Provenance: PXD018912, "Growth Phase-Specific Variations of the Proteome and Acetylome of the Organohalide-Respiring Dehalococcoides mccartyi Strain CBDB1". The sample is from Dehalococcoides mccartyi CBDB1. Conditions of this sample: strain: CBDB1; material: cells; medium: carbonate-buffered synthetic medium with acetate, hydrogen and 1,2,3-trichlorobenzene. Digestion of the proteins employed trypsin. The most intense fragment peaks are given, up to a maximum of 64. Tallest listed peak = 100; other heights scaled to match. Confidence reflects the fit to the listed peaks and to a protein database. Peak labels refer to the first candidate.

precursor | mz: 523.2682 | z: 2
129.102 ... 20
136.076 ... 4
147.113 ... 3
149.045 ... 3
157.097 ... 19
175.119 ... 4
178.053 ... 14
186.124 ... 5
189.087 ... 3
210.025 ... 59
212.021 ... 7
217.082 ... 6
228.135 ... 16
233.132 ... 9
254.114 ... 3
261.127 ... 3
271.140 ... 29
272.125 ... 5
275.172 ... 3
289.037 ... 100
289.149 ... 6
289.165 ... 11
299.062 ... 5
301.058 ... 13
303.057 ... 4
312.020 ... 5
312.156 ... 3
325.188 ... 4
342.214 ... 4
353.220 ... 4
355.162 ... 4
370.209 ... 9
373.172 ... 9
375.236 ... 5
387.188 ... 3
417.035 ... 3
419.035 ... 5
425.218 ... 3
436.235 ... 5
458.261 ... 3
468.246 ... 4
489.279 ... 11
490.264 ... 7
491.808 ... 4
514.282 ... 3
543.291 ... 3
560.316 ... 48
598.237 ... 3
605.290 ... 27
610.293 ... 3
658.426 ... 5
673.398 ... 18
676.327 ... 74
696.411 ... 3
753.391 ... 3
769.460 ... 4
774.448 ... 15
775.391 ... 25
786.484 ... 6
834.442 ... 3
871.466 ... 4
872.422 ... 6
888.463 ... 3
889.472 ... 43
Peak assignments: 147.113 is y1 +K, 275.172 is y3 +GA, 490.264 is y5 +NT, 605.290 is y6 +D, 676.327 is y7 +A, 775.391 is y8 +V, 157.097 is b1 +(carb)-L, 271.140 is b2 +N, 370.209 is b3 +V, 254.114 is b2-NH3, 129.102 is a1, 342.214 is a3
Top candidate: (carb)-LNVADNTGAK
Assignment confidence: very likely, 85%
Not ruled out: something unlisted - long shot, 15%
Formula: C42H72N14O17 | Calculated monoisotopic mass: 1044.5200 Da | Precursor error: +1.8 ppm | Protein's organism: Dehalococcoides mccartyi | Precursor neutral mass: 1044.522 Da